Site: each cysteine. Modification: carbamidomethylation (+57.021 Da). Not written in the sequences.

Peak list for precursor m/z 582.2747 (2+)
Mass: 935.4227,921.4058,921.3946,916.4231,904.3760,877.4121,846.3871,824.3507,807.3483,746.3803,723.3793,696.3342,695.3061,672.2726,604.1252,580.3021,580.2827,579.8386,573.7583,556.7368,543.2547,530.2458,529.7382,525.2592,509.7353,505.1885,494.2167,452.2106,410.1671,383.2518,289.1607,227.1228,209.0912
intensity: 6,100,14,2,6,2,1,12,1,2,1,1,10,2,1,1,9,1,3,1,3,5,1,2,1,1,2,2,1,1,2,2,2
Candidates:
  NKPEDYQGGR	99%
Mods: none
Formula: C48H74N16O18
Monoisotopic mass: 1162.5367 Da
Error: -1.6 ppm
Share of listed intensity explained: 72%
Backbone bonds with an ion: 6 of 9
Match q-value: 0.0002
Protein: Protein disulfide-isomerase A6 (Pdia6, Q922R8)
Organism: Mus musculus
Observed mass: 1162.535 Da
Peak assignments: y3 = 289.1607; b4-NH3 = 452.2106; int(PEDY) = 505.1885; y9(2+) = 525.2592; p-NH3(2+) = 573.7583; y5 = 580.2827; y6 = 695.3061; y7 = 824.3507; y8-NH3 = 904.3760; y8 = 921.4058

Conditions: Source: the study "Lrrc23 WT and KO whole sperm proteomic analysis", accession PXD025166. organism=Mus musculus. Sample details: material: sperm; genotype: wild type; extract: urea lysate, trypsin digest. The protease used was trypsin. Instrument for these spectra: timsTOF Pro.